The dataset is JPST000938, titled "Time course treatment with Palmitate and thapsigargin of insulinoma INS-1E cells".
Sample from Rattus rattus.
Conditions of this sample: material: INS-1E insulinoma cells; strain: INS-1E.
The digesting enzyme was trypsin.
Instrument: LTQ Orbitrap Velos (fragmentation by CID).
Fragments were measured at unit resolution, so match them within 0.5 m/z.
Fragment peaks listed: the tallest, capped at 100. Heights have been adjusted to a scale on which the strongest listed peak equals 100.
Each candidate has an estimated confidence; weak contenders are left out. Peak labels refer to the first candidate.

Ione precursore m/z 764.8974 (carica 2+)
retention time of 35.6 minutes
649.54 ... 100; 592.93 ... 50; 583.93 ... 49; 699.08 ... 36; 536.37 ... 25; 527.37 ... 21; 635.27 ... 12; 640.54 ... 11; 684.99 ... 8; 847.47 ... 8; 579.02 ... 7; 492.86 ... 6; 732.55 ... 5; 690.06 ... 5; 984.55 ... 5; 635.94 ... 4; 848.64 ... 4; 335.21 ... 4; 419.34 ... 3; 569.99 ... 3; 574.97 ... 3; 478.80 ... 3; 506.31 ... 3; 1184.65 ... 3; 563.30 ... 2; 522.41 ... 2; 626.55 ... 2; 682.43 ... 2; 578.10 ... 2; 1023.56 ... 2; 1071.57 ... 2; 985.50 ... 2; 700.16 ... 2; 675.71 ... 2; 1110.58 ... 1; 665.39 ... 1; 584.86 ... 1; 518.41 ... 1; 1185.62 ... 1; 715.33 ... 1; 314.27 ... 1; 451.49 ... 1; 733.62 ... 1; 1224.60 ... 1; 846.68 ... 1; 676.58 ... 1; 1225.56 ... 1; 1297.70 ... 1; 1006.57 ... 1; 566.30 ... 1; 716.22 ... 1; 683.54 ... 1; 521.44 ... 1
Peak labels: 682.43 [y6]; 419.34 [b1 +[+304.2054]-N]; 506.31 [b2 +S]; 732.55 [b4 +PE]; 847.47 [b5 +D]; 984.55 [b6 +H]; 492.86 [b6^2+]; 1071.57 [b7 +S]; 536.37 [b7^2+]; 1184.65 [b8 +L]; 592.93 [b8^2+]; 1297.70 [b9 +L]; 649.54 [b9^2+]; 699.08 [b10^2+ +V]; 527.37 [y5-H2O]; 583.93 [b8-H2O^2+]; 640.54 [b9-H2O^2+]; 683.54 [y6 13C]; 733.62 [b4 13C]; 848.64 [b5 13C]; 985.50 [b6 13C]; 1185.62 [b8 13C]
Best match: [+304.2054]-NSPEDHSLLVN (very high, 99%)
Monoisotopic mass: 1527.7836 Da
Matched intensity: 81%
Protein match: Mucolipin TRP cation channel 1 (Mcoln1, D3ZRF9)
Location: 595-605